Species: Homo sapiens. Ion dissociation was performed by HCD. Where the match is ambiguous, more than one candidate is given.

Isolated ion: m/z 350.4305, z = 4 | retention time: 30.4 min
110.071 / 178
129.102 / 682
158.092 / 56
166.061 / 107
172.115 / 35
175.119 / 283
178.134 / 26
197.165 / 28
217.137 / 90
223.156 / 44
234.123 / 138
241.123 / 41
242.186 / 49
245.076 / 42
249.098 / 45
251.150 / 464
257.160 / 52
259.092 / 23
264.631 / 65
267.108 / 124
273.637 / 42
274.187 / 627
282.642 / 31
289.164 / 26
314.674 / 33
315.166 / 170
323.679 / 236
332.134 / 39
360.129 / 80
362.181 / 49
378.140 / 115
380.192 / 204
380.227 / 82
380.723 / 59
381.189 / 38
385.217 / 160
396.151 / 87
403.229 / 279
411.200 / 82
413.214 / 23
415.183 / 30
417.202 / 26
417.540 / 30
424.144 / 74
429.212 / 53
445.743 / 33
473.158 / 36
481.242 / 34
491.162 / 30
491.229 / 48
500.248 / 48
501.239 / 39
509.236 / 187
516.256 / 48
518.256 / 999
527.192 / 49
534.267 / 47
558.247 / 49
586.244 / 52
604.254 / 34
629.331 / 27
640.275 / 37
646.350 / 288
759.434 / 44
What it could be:
  IHEEMLKDEVR [0.99]
Mods: none; Precursor mass error: -3.1 ppm; Share of listed intensity explained: 70%; Backbone bonds with an ion: 10 of 10; Precursor neutral mass: 1397.693 Da
Assignments:
518.256: y4
274.187: y2
251.150: b2
646.350: y5
175.119: y1
403.229: y3
323.679: y5²⁺
380.192: b3
509.236: b4
110.071: imm H
315.166: y5-NH3²⁺
385.217: y3-H2O
267.108: internal-HE
378.140: internal-HEE-H2O
396.151: internal-HEE
158.092: y1-NH3
429.212: y10³⁺
257.160: y2-NH3
362.181: b3-H2O
242.186: internal-LK
527.192: internal-HEEM
491.229: b4-H2O
500.248: y4-H2O
249.098: internal-HE-H2O
759.434: y6
223.156: a2
245.076: internal-DE
640.275: b5
481.242: a4
445.743: y7²⁺
314.674: y5-H2O²⁺
629.331: y5-NH3
259.092: internal-EE